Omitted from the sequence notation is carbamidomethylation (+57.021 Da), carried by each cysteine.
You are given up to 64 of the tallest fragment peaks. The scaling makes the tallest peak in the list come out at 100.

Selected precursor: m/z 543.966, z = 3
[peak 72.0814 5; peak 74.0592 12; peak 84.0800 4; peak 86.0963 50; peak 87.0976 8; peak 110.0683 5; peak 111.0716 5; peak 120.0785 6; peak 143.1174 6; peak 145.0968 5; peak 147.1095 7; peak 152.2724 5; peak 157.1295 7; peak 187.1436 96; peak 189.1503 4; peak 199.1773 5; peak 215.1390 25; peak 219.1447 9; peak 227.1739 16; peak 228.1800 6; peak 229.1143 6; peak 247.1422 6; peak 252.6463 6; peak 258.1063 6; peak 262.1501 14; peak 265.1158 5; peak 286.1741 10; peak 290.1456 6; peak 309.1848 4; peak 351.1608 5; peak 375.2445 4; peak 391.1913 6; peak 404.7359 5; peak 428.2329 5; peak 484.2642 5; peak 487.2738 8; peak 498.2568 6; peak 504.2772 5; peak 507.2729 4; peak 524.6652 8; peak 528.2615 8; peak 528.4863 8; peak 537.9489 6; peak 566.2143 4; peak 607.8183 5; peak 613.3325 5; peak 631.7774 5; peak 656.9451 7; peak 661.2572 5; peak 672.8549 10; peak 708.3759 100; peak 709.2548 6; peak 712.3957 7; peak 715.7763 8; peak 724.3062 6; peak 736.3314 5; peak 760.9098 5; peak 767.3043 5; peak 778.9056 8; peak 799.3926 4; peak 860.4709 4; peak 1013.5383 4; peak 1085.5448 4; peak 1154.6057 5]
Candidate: TIALERDDVLLESR (confidence 90%)
Elemental formula: C69H120N20O25; Explained intensity: 60%; Backbone bonds with an ion: 6 of 13; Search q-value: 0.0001; Protein: Cytidylate kinase (cmk, I3R7I0); Residues the ladder does not order: T1-I2, L4-V9, S13-R14
Marked peaks:
72.0814 immonium V
74.0592 a1
86.0963 immonium L/I
187.1436 a2
215.1390 b2
227.1739 internal LL
228.1800 internal LL iso1
252.6463 y4^2
262.1501 y2
286.1741 b3
309.1848 y5^2
391.1913 y3
498.2568 b9-H2O^2
504.2772 y4
507.2729 b9^2
672.8549 y11^2
708.3759 y12^2
1013.5383 b9
1085.5448 y9-NH3

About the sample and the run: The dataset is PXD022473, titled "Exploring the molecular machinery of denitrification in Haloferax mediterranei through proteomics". Sampled organism(s): Haloferax mediterranei ATCC 33500. Recorded for this sample: strain: R-4 (ATCC 33500); material: membrane fraction (detergent micelles); genotype: wild type; treatment: anaerobic with 50 mM nitrate (denitrifying); time: 6 days anaerobic incubation; medium: 20% salt water with 0.5% yeast extract; extract: Triton X-100 solubilised membrane proteins; method: reversed-phase peptide LC, positive ESI QTOF, Auto MS/MS. Peptides were produced with trypsin as the protease. Fragmented by CID.